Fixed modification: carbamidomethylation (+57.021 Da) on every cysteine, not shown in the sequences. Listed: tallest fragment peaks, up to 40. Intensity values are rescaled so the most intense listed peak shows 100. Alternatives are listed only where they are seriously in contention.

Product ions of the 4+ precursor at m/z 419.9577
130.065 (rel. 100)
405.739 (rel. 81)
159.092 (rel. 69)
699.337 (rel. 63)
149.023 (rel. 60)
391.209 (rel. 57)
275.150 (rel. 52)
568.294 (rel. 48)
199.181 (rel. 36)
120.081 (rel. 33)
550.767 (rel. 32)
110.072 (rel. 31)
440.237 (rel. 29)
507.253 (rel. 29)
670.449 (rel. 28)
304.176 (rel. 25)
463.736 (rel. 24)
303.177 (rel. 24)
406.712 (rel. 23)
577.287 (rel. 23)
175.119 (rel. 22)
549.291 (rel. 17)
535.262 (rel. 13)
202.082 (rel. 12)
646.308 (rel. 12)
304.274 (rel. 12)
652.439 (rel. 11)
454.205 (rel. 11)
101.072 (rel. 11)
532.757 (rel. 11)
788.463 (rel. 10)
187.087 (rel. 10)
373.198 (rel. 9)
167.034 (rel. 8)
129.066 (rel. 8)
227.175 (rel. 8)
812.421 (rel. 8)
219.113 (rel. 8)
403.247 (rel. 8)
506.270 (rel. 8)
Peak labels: 175.119 (y1), 303.177 (y2), 440.237 (y3), 568.294 (y4), 699.337 (y5), 812.421 (y6), 406.712 (y6^2), 463.736 (y7^2), 507.253 (y8^2), 550.767 (y9^2), 304.176 (b2), 391.209 (b3), 577.287 (b4), 373.198 (b3-18), 646.308 (b5-18), 549.291 (a4), 202.082 (SN internal), 101.072 (Imm-Q), 110.072 (Imm-H), 120.081 (Imm-F), 159.092 (Imm-W)
Matches:
1. RFSWSSNLMQHQR, probability 99%
Modifications: none | Error: +0.9 ppm | Share of listed intensity explained: 56% | Source protein: Zinc finger protein 787 (ZNF787, Q6DD87) | Position in protein: 130-142 | Precursor neutral mass: 1675.802 Da | Residues whose order the peaks leave open: R1-F2

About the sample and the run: The biological material was derived from Homo sapiens. Conditions of this sample: strain: U2OS; material: cells; method: Q Exactive HF; fraction: F6. Cleavage enzyme: trypsin. Fragmentation mode: HCD.